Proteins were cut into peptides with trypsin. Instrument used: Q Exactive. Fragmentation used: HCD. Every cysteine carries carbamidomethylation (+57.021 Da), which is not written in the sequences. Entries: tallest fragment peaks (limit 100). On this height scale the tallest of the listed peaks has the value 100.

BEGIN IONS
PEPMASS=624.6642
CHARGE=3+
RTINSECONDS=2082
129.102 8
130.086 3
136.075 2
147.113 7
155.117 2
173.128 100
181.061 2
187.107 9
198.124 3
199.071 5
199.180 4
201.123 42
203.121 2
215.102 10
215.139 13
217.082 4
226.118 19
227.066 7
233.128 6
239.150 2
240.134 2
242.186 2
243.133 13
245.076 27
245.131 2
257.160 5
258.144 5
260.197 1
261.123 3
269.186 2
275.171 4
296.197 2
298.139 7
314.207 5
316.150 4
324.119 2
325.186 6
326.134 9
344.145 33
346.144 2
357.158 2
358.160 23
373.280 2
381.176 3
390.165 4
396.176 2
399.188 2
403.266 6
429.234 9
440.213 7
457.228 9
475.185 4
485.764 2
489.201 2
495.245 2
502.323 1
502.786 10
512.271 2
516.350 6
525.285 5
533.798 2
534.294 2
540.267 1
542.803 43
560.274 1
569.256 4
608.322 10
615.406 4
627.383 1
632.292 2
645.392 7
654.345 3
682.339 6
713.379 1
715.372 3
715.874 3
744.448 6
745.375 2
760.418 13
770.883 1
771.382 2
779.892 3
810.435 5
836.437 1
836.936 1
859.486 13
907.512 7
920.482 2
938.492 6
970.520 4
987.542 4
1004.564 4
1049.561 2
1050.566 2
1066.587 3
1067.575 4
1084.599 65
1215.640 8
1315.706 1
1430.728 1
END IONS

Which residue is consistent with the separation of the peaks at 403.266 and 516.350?
A gap of 113.084 fits leucine or isoleucine (L/I), residue mass 113.084.

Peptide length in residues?
Length: 16 residues.

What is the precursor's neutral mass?
(m/z − 1.00728) × 3 = 1870.971 Da.

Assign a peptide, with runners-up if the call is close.
SLIEDVMPQVDELKQK
Reliability: confident

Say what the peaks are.
129.102 -> y1-H2O, 130.086 -> y1-NH3, 147.113 -> y1, 173.128 -> a2, 187.107 -> int DV-CO, 198.124 -> int PQ-CO, 201.123 -> b2, 215.102 -> int DV, 215.139 -> int IE-CO, 226.118 -> int PQ, 242.186 -> int LK, 243.133 -> int IE, 257.160 -> y2-H2O, 258.144 -> y2-NH3, 275.171 -> y2, 296.197 -> b3-H2O, 314.207 -> b3, 325.186 -> int PQV, 326.134 -> int EDV-H2O, 344.145 -> int EDV, 346.144 -> int DVM, 357.158 -> int MPQ, 358.160 -> int IED, 403.266 -> y3, 440.213 -> int PQVD, 457.228 -> int IEDV, 475.185 -> int EDVM, 485.764 -> y8-NH3^2, 516.350 -> y4, 533.798 -> y9-H2O^2, 534.294 -> y9-NH3^2, 540.267 -> b5-H2O, 542.803 -> y9^2, 569.256 -> int PQVDE, 608.322 -> y10^2, 627.383 -> y5-H2O, 645.392 -> y5, 682.339 -> int PQVDEL, 715.372 -> y12^2, 715.874 -> y12^2+i, 760.418 -> y6, 770.883 -> y13-H2O^2, 771.382 -> y13-NH3^2, 779.892 -> y13^2, 836.437 -> y14^2, 836.936 -> y14^2+i, 859.486 -> y7, 970.520 -> y8-NH3, 987.542 -> y8, 1066.587 -> y9-H2O, 1067.575 -> y9-NH3, 1084.599 -> y9, 1215.640 -> y10
Further peaks fit a co-eluting peptide: EDPYELELLK (2+, m/z 624.82): 245.076 -> b2, 260.197 -> y2, 373.280 -> y3, 502.323 -> y4, 615.406 -> y5, 744.448 -> y6, 907.512 -> y7, 1004.564 -> y8